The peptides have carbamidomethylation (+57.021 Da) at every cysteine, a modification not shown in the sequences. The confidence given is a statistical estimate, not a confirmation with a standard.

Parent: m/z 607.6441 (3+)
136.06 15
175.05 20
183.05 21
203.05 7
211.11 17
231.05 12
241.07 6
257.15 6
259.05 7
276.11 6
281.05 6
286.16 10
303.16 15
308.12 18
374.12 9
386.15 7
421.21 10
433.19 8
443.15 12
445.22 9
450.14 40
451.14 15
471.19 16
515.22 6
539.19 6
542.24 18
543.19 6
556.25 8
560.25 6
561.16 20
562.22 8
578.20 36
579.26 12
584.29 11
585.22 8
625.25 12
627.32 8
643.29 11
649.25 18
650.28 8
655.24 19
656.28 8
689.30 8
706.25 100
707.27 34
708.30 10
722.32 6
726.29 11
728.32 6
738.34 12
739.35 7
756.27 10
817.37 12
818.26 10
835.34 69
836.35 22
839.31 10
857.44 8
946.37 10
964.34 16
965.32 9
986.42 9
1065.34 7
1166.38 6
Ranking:
  LPPLYATTEEGAQFQR	99%
Precursor error: +0.0 ppm
Share of listed intensity explained: 76%
Bonds covered: 14 of 15
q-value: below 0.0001
Source protein: Late competence development protein ComFB (Tery_1169, Q116P4)
Residues: 102-117
Species: Trichodesmium erythraeum
Measured neutral mass: 1819.910 Da
Residues whose order the peaks leave open: L1-P2
Assigned peaks: {"y1": 175.05, "y2": 303.16, "y3": 450.14, "y4": 578.20, "y5": 649.25, "y6": 706.25, "y7": 835.34, "y8": 964.34, "y9": 1065.34, "y10": 1166.38, "b2": 211.11, "b3": 308.12, "b4": 421.21, "b5": 584.29, "b6": 655.24, "b7": 756.27, "b8": 857.44, "b9": 986.42, "y2-17": 286.16, "y3-17": 433.19, "y4-18": 560.25, "y4-17": 561.16, "y6-17": 689.30, "y7-18": 817.37, "y8-18": 946.37, "b7-18": 738.34, "a2": 183.05, "a5": 556.25, "a6": 627.32, "a7": 728.32, "Imm-Y": 136.06, "y3 isotope": 451.14, "y4-17 isotope": 562.22, "y4 isotope": 579.26, "y5 isotope": 650.28, "b6 isotope": 656.28, "y6 isotope": 707.27, "b7-18 isotope": 739.35, "y7 isotope": 836.35, "y8 isotope": 965.32}

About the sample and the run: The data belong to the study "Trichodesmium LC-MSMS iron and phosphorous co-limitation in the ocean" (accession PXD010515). Organism of origin: Trichodesmium erythraeum IMS101. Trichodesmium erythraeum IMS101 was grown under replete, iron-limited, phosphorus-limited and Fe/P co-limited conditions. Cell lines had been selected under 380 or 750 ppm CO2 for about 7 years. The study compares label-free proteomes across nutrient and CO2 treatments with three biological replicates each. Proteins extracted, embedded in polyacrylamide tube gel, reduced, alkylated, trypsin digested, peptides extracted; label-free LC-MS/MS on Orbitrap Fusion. The sample: strain: IMS101. Protease: trypsin. Measurements were performed with Orbitrap Fusion as the instrument. Fragment masses are of low resolution, good to about 0.5 m/z.